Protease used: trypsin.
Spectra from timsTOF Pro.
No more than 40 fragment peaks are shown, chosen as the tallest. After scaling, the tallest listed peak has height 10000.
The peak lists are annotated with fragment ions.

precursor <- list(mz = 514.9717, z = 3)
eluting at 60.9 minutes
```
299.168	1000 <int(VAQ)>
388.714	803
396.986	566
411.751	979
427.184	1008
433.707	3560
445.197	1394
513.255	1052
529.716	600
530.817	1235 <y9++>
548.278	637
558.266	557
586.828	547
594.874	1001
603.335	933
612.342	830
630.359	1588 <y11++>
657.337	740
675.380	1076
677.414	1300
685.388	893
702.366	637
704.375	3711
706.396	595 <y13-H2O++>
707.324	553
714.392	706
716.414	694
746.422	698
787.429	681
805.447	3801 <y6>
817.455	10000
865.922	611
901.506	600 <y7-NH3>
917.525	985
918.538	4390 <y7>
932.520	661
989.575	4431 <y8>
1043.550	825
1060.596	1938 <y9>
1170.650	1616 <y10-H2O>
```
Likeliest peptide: LAVAQAAIEYIRPK
Assignment confidence: 90%
Calculated mass: 1541.8930 Da
Matched intensity: 35%
Cleavages seen: 5 of 13
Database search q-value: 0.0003